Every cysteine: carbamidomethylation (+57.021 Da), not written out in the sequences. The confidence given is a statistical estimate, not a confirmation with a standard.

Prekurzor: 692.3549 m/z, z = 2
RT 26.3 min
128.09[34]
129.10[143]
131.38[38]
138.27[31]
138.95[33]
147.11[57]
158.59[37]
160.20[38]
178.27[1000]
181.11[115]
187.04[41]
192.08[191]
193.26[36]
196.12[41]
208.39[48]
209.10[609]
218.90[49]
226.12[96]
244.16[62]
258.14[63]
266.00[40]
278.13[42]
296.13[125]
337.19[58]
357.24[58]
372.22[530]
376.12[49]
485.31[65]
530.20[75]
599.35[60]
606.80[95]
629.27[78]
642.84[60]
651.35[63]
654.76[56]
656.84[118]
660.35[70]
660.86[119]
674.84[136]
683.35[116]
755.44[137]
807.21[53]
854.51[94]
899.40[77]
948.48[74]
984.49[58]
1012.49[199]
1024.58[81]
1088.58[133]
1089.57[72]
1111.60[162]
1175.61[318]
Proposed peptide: AHSSM[Oxidation]VGVNLPQK
Confidence in the match: very high
Calculated mass: 1382.6976 Da; Error: -1.7 ppm; Explained intensity: 58%; Observed mass: 1382.695 Da; Residues whose order the peaks leave open: S4-M5, G7-V8, P11-Q12
What each peak is:
* 129.10 = y1-H2O
* 147.11 = y1
* 181.11 = a2
* 209.10 = b2
* 226.12 = internal-PQ
* 258.14 = y2-NH3
* 278.13 = b3-H2O
* 296.13 = b3
* 372.22 = y3
* 485.31 = y4
* 530.20 = b5
* 599.35 = y5
* 629.27 = b6
* 656.84 = y12++
* 660.35 = parent-CH4SO++
* 683.35 = parent-H2O++
* 755.44 = y7
* 854.51 = y8
* 899.40 = b9
* 984.49 = a10
* 1012.49 = b10
* 1024.58 = y10-CH4SO
* 1088.58 = y10
* 1111.60 = y11-CH4SO
* 1175.61 = y11

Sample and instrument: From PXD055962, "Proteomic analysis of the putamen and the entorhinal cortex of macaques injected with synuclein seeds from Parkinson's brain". Baboons were injected in the striatum with small or large alpha-synuclein proteopathic seeds purified from Parkinson's disease brains to study prion-like spreading in primates. Proteomics of the putamen (local) and entorhinal cortex (distant) was performed to assess temporal and spatial responses to seed injection. Putamen and entorhinal cortex patches lysed in RIPA; 5 µg protein short SDS-PAGE, in-gel trypsin digestion, peptide extraction; label-free LC-MS/MS on Orbitrap Fusion Lumos. The enzyme used for digestion was trypsin. Data were collected with HCD fragmentation on Orbitrap Fusion Lumos.